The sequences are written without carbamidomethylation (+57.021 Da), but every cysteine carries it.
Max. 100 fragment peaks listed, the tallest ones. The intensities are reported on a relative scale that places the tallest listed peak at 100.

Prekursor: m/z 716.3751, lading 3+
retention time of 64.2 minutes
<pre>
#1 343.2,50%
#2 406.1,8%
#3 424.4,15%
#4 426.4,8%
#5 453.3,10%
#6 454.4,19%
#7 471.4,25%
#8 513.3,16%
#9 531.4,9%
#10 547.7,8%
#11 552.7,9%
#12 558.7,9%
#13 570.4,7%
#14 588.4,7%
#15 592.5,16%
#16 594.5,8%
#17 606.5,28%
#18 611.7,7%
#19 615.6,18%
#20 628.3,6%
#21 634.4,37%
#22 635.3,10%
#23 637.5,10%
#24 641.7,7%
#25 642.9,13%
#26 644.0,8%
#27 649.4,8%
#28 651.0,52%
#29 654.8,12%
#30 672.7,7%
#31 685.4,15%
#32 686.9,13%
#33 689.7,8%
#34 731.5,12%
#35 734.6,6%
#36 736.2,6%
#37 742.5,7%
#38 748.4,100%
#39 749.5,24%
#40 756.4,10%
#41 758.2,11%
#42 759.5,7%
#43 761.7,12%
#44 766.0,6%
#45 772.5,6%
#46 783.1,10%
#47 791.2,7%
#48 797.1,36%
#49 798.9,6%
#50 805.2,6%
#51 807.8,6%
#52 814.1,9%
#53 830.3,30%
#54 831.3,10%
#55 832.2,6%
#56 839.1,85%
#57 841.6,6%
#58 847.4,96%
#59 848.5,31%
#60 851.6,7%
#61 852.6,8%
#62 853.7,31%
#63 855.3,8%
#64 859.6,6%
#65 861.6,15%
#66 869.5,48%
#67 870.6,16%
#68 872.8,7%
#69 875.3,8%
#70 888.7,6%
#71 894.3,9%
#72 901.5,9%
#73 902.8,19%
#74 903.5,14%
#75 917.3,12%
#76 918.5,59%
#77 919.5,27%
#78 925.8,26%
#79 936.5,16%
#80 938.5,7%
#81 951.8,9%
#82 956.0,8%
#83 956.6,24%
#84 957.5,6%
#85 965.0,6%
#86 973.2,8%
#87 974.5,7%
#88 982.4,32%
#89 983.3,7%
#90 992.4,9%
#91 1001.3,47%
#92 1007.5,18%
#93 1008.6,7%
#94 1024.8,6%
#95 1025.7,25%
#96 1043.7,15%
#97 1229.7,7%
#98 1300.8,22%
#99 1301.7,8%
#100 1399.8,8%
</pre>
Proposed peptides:
- AIIQSGS(fo)ALSSWAVNYQPVK (medium)
- AIIQS(fo)GSALSSWAVNYQPVK (very low)
Observed mass: 2146.103 Da
Fragment ions, taking the likeliest candidate: 343.2 = y3 | 424.4 = y7²⁺ | 426.4 = b4 | 453.3 = y4-H2O | 471.4 = y4 | 513.3 = b5 | 570.4 = b6 | 606.5 = b12-H2O²⁺ | 615.6 = b12²⁺ | 634.4 = y5 | 635.3 = y5+i | 651.0 = b13²⁺ | 685.4 = b7 | 748.4 = y6 | 749.5 = y6+i | 756.4 = b8 | 839.1 = b16²⁺ | 847.4 = y7 | 848.5 = y7+i | 861.6 = y16²⁺ | 869.5 = b9 | 870.6 = b9+i | 901.5 = y8-NH3 | 918.5 = y8 | 919.5 = y8+i | 925.8 = y17²⁺ | 938.5 = b10-H2O | 951.8 = b18²⁺ | 956.6 = b10 | 957.5 = b10+i | 982.4 = y18²⁺ | 1001.3 = b19²⁺ | 1229.7 = b12 | 1399.8 = b14

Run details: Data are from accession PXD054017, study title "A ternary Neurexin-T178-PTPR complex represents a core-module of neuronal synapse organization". Organisms in this study: Mus musculus and Rattus norvegicus. Experimental condition: material: brain membrane fraction; treatment: affinity purification with anti-NLGN3; method: Orbitrap Elite, CID top10. Proteolysis was carried out with trypsin. Tandem mass spectra were obtained by CID. Low-resolution MS/MS; allow 0.5 m/z on fragment masses.